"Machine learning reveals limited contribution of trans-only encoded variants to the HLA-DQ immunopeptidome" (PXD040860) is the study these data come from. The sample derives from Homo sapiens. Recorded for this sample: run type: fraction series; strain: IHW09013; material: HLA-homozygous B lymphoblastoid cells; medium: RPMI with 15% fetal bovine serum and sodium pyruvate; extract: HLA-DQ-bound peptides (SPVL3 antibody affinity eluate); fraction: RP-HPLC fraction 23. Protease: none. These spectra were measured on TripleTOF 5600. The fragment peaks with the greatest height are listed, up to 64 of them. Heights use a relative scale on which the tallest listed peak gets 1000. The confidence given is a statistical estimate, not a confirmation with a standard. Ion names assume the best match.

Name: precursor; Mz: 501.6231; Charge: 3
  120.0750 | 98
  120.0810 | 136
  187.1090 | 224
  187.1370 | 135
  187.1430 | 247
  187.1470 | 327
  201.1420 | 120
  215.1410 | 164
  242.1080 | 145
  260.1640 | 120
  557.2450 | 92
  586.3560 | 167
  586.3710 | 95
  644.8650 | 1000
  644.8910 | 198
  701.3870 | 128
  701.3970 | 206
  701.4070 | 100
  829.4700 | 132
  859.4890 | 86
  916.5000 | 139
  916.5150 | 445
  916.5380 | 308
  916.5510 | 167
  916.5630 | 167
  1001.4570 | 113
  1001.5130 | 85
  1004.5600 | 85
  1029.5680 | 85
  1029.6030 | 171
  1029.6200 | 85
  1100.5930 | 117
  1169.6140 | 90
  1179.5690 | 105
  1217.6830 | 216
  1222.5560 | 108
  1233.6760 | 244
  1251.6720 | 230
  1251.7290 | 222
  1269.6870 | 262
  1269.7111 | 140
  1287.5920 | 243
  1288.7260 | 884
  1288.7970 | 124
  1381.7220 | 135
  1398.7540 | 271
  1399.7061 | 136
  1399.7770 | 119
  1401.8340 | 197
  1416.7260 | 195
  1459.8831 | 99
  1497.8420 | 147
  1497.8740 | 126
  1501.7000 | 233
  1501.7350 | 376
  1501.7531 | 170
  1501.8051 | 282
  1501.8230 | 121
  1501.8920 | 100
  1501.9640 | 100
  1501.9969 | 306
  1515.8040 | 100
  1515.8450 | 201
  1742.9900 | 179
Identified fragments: y6 (701.3970); y8 +SK (916.5150); y9 +L (1029.6030); y11 +ST (1217.6830); y12 +A (1288.7260); y12(2+) (644.8650); y13(2+) +L (701.4070); b2 +TL (215.1410); a2 (187.1430)
Match: TLASTLSKVREQLG
P(correct): 90%
Precursor mass error: +0.7 ppm
Intensity explained: 28%
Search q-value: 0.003
Taxon: Bos taurus
Order not shown by the fragments: S4-T5, S7-K8, V9-G14